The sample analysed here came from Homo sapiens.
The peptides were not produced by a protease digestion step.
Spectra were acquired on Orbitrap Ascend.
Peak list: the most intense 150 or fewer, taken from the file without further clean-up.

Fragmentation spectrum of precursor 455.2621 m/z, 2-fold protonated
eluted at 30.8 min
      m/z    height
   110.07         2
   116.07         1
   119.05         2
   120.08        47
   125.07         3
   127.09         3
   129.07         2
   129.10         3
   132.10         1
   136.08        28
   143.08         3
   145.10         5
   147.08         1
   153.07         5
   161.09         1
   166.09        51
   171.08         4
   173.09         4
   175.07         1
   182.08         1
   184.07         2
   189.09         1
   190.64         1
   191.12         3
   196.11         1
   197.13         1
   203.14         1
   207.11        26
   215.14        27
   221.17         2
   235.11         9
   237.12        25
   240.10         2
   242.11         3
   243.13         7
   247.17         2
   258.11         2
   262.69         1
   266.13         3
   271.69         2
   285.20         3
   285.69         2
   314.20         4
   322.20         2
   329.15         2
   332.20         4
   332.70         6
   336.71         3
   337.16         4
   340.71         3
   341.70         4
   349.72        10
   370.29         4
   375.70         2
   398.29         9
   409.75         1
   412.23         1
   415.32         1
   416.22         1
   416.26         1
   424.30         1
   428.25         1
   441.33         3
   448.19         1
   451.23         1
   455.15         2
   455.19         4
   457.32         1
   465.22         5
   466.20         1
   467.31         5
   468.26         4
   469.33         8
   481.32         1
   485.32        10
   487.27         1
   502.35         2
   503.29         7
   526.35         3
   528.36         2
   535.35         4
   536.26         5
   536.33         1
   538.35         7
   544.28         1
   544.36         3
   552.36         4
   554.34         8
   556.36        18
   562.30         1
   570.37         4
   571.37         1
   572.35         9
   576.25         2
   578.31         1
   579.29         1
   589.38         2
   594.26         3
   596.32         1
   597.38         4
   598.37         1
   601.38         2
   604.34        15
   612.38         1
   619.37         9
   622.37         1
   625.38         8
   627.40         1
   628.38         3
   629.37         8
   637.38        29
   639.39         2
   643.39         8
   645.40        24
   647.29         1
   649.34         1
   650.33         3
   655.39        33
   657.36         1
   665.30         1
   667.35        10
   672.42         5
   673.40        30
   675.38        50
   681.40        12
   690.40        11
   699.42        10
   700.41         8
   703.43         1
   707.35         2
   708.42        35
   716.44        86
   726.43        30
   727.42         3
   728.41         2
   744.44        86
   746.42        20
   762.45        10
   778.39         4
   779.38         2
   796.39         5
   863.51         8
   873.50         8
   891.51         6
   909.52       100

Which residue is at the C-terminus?
Phenylalanine, written F.

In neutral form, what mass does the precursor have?
The m/z less the proton mass (1.00728), all multiplied by 2, is 908.510 Da.

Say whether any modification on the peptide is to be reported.
No, nothing to report.

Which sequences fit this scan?
RKISSTAF (99%)

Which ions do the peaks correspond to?
909.52 [prec], 716.44 [a7], 744.44 [b7], 166.09 [y1], 120.08 [imm(F)], 655.39 [b6-H2O], 726.43 [b7-H2O], 673.40 [b6], 237.12 [y2], 645.40 [a6], 485.32 [b4], 572.35 [b5], 398.29 [b3], 554.34 [b5-H2O], 467.31 [b4-H2O], 370.29 [a3], 285.20 [b2], 544.36 [a5], 727.42 [b7-NH3], 457.32 [a4]
Likely also present: YAATSRQL (2+, m/z 455.24): 132.10 [y1], 235.11 [b2], 416.26 [y3], 503.29 [y4], 604.34 [y5], 650.33 [b6], 675.38 [y6], 746.42 [y7], 778.39 [b7]